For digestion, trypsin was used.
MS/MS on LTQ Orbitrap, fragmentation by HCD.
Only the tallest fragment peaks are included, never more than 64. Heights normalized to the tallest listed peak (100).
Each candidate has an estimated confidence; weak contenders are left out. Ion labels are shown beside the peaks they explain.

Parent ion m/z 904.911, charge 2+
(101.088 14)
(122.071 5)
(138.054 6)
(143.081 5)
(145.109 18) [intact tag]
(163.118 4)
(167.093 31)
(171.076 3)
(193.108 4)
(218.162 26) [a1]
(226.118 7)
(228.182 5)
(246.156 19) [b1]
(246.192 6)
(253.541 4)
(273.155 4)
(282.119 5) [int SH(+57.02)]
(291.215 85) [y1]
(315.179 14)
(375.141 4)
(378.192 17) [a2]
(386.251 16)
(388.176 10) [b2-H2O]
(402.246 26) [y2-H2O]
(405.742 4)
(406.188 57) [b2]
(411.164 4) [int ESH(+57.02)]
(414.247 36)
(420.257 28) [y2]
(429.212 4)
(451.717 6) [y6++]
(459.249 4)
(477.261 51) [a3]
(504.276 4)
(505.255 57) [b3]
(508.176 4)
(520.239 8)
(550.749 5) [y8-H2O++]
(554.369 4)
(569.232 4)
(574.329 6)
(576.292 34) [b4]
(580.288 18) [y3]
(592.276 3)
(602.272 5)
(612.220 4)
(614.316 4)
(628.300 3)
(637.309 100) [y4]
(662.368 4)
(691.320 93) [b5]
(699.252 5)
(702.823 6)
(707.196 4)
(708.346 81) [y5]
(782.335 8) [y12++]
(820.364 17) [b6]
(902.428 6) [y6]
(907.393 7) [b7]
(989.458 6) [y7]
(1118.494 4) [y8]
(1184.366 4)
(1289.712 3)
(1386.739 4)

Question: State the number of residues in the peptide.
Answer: Number of residues: 13.

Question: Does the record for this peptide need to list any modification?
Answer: Yes, list an iTRAQ 4-plex tag on the N-terminus, carbamidomethylation on C2, carbamidomethylation on H8, carbamidomethylation on C11 and an iTRAQ 4-plex tag on K13.

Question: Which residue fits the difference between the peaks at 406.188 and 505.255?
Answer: The difference is 99.067, which corresponds to valine (V), residue mass 99.068.

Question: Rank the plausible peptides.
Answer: (+144.10)-TC(+57.02)VADESH(+57.02)AGC(+57.02)EK(+144.10) - very likely

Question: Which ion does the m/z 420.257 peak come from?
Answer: What appears at m/z 420.257 is y2, namely the last 2 residues (EK), charge 1+.

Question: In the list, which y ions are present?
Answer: y1, y2, y3, y4, y5, y6, y7, y8 and y12.

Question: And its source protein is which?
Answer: Albumin (ALB, P02769, Bos taurus), residues 76 to 88.